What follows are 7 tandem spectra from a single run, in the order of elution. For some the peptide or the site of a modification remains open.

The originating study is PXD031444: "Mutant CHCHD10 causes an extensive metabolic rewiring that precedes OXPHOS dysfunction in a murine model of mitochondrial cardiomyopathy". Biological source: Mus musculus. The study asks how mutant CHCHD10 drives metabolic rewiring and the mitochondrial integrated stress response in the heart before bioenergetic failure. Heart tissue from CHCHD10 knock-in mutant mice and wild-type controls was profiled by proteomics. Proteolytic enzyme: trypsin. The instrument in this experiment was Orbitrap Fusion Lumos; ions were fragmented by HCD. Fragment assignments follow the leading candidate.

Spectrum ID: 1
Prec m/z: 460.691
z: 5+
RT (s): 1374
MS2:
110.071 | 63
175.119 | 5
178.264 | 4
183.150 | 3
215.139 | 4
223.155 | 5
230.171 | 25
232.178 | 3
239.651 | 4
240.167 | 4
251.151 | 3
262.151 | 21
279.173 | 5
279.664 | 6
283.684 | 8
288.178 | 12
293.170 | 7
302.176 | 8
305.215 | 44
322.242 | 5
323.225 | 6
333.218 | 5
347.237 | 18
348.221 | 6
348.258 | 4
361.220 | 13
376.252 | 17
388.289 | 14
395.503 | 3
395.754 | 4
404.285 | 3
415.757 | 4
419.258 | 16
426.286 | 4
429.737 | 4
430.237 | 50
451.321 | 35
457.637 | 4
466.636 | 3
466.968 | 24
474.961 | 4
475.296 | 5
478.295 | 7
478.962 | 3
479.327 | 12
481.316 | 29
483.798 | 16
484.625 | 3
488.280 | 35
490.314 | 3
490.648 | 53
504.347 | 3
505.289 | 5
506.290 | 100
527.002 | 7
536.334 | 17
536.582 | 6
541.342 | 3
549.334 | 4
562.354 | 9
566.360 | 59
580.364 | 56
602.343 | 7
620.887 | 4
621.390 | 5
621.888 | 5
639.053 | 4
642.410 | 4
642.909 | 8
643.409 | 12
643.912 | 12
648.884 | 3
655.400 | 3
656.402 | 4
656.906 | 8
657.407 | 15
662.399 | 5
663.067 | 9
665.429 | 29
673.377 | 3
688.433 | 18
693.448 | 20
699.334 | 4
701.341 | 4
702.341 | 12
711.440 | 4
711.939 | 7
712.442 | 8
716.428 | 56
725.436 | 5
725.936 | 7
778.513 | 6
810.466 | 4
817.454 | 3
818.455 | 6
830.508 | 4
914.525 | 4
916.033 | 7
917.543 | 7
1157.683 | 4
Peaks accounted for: 110.071 is Imm-H, 305.215 is intact tag, 415.757 is y4++, 426.286 is b3++, 451.321 is y1, 466.968 is b5+++, 483.798 is b4++, 490.648 is b6+++, 536.334 is b7+++, 562.354 is y2-H2O, 580.364 is y2, 693.448 is y3, 716.428 is y7-NH3++, 830.508 is y4
Likeliest peptide: [+304.2071]-GK[+304.2071]GDK[+304.2071]AHIEK[+304.2071] (99%)
Backbone bonds with an ion: 7 of 9 | Species: Mus musculus

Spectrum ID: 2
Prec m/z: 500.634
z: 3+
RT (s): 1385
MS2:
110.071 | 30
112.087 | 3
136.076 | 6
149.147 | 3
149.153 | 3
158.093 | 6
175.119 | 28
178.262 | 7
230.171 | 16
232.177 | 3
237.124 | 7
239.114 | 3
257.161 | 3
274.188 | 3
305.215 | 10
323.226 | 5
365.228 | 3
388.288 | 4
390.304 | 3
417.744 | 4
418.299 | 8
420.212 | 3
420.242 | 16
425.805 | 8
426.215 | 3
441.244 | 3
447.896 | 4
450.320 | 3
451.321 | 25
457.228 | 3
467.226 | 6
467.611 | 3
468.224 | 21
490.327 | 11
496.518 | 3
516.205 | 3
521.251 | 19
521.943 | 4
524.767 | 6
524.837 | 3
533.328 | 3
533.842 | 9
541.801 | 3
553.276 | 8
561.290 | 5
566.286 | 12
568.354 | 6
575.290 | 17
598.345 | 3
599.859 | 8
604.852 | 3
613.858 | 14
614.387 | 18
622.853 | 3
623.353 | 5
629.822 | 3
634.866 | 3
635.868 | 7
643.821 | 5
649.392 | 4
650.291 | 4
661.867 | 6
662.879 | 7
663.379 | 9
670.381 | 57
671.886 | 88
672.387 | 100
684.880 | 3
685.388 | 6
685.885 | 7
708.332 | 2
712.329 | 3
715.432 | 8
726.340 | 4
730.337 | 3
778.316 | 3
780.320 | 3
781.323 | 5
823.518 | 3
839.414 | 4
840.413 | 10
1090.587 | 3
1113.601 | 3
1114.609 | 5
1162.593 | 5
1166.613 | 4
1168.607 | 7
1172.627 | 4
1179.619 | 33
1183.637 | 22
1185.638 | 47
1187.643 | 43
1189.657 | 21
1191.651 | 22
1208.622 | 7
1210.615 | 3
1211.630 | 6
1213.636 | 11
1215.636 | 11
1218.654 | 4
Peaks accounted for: 112.087 is Imm-R-NH3, 158.093 is y1-NH3, 175.119 is y1, 257.161 is y2-NH3, 274.188 is y2, 305.215 is intact tag, 390.304 is a1, 418.299 is b1, 425.805 is b2++, 490.327 is b3++, 521.251 is y4, 524.837 is b4-H2O++, 533.842 is b4++, 541.801 is y6++, 604.852 is b5-H2O++, 613.858 is b5++, 650.291 is y5
Likeliest peptide: [+304.2071]-LK[+304.2071]ESC[+57.0215]VR (90%)
Backbone bonds with an ion: 6 of 6 | Species: Mus musculus

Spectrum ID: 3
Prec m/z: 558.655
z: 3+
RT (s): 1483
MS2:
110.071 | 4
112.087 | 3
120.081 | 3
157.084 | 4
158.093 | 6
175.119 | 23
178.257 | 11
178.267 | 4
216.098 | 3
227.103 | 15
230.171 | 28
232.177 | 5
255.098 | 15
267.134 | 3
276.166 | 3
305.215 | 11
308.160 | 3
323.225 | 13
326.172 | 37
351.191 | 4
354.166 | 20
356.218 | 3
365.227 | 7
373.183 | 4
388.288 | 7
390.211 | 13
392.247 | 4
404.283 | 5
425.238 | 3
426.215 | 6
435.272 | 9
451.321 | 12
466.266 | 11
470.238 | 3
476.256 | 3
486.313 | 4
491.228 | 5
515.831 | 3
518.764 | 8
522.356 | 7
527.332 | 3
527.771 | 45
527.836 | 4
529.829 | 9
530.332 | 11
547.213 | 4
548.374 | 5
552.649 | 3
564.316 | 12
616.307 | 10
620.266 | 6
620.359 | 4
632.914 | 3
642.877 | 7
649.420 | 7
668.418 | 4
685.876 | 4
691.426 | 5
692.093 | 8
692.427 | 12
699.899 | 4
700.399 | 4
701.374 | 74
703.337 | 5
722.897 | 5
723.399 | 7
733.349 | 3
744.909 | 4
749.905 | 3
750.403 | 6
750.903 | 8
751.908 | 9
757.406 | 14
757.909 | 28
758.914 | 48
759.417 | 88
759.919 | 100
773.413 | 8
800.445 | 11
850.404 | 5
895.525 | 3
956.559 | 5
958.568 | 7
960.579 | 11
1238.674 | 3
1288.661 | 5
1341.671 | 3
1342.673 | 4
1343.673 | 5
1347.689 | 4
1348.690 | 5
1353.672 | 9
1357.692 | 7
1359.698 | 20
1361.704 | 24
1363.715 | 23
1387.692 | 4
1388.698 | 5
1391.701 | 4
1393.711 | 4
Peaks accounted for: 112.087 is Imm-R-NH3, 120.081 is Imm-F, 158.093 is y1-NH3, 175.119 is y1, 276.166 is y2, 305.215 is intact tag, 373.183 is y3-NH3, 390.211 is y3, 392.247 is b1, 486.313 is b3++, 529.829 is b4++, 530.332 is b4++ isotope, 552.649 is p-H2O+++, 616.307 is y5, 642.877 is b6++, 699.899 is b7++, 700.399 is b7++ isotope, 703.337 is y6, 850.404 is y7
Likeliest peptide: [+304.2071]-SK[+304.2071]FSPENTR (90%)
Backbone bonds with an ion: 7 of 8

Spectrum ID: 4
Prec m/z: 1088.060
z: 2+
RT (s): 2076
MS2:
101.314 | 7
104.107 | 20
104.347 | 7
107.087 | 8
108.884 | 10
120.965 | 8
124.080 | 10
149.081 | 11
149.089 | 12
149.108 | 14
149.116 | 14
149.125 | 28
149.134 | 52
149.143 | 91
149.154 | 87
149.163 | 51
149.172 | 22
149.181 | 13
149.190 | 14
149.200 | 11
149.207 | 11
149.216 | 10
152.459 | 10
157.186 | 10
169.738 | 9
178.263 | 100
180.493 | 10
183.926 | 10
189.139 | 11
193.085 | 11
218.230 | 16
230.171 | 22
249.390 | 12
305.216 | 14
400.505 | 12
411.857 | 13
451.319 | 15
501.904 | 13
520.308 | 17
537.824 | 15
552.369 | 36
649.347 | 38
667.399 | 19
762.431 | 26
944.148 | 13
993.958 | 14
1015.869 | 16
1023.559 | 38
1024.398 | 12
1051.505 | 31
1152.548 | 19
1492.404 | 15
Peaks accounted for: 305.216 is intact tag, 451.319 is y1, 520.308 is b2, 552.369 is y2, 649.347 is b3, 667.399 is y3, 762.431 is b4, 1023.559 is y7, 1051.505 is b6, 1152.548 is b7
Likeliest peptide: [+304.2071]-NTELC[+57.0215]ETPATSDTK[+304.2071] (99%)
Backbone bonds with an ion: 8 of 13 | Species: Mus musculus

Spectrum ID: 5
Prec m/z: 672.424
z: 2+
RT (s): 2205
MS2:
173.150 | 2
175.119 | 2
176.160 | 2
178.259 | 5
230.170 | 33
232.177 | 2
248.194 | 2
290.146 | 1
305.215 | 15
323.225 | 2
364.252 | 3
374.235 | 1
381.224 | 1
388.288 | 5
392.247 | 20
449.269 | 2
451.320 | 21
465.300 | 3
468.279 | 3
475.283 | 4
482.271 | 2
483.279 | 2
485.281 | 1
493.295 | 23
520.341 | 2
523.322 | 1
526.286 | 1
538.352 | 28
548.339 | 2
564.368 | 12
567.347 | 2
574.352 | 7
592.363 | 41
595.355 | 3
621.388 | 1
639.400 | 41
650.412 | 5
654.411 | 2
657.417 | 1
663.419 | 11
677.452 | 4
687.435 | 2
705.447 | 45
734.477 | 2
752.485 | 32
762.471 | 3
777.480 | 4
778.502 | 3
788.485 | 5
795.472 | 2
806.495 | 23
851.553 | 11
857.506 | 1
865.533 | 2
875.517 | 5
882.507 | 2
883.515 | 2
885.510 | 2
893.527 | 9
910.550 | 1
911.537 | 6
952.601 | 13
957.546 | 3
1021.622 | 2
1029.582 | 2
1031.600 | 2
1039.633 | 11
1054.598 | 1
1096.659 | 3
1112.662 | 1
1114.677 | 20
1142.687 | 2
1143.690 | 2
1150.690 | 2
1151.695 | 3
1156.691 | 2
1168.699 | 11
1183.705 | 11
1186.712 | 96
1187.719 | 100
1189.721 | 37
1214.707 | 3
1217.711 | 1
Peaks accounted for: 305.215 is intact tag, 364.252 is a1, 392.247 is b1, 451.320 is y1, 520.341 is y2-H2O, 538.352 is y2, 564.368 is a3, 574.352 is b3-H2O, 592.363 is b3, 621.388 is y3-H2O, 639.400 is y3, 663.419 is p-H2O++, 677.452 is a4, 687.435 is b4-H2O, 705.447 is b4, 734.477 is y4-H2O, 752.485 is y4, 778.502 is a5, 788.485 is b5-H2O, 806.495 is b5, 865.533 is a6, 875.517 is b6-H2O, 893.527 is b6, 952.601 is y6
Likeliest peptide: [+304.2071]-SLSLTSK[+304.2071] (75%)

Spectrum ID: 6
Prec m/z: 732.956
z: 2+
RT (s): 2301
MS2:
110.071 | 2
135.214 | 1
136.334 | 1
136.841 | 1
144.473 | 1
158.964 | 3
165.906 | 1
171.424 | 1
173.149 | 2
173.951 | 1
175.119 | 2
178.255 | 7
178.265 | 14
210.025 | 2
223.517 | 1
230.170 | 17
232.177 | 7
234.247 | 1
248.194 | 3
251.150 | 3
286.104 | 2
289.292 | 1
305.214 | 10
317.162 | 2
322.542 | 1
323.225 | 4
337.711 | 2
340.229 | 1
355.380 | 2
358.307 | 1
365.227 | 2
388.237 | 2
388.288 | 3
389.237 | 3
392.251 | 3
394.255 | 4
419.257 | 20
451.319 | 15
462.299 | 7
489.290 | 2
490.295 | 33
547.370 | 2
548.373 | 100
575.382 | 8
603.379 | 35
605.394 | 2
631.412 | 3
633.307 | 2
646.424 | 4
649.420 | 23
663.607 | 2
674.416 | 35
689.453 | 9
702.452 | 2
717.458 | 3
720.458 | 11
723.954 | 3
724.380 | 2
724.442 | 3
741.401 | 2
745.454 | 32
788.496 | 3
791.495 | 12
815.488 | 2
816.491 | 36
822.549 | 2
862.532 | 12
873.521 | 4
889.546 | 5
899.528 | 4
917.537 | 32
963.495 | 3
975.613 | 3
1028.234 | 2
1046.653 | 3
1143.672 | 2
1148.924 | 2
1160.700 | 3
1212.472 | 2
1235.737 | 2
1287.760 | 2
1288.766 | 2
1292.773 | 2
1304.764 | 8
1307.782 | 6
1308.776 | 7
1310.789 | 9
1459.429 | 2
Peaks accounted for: 305.214 is intact tag, 419.257 is b1, 451.319 is y1, 462.299 is a2, 490.295 is b2, 548.373 is y2, 575.382 is a3, 603.379 is b3, 631.412 is y3-H2O, 646.424 is a4, 649.420 is y3, 674.416 is b4, 702.452 is y4-H2O, 717.458 is a5, 720.458 is y4, 723.954 is p-H2O++, 724.442 is p-NH3++, 745.454 is b5, 788.496 is a6, 791.495 is y5, 816.491 is b6, 862.532 is y6, 889.546 is a7, 899.528 is b7-H2O, 917.537 is b7, 975.613 is y7, 1046.653 is y8
Likeliest peptide: [+304.2071]-NALAAATPK[+304.2071] (99%)
Backbone bonds with an ion: 8 of 8 | Species: Mus musculus

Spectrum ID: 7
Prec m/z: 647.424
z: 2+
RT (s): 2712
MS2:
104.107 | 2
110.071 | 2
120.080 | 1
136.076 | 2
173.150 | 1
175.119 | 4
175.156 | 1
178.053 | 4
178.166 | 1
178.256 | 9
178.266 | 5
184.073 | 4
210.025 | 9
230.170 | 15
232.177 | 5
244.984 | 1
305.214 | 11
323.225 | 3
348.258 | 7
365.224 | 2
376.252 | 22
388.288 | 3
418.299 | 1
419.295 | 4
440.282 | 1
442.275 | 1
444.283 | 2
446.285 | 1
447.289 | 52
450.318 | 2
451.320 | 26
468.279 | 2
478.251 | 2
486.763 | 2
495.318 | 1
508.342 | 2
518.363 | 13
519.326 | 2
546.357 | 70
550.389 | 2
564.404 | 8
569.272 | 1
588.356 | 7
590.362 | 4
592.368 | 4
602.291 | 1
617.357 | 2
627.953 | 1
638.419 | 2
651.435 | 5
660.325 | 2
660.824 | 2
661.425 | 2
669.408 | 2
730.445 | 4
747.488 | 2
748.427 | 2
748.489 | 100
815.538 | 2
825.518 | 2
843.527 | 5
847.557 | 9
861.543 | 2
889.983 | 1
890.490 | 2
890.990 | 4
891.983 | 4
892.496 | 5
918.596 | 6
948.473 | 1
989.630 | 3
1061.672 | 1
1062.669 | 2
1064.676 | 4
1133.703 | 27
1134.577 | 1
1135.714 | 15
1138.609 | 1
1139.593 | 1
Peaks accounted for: 305.214 is intact tag, 348.258 is a1, 376.252 is b1, 419.295 is a2, 447.289 is b2, 451.320 is y1, 518.363 is a3, 546.357 is b3, 564.404 is y2, 638.419 is p-H2O++, 651.435 is y3, 730.445 is b5, 748.489 is y4, 825.518 is b6-H2O, 843.527 is b6, 847.557 is y5, 918.596 is y6
Likeliest peptide: [+304.2071]-AAVPSIK[+304.2071] (99%)
Backbone bonds with an ion: 6 of 6 | Species: Mus musculus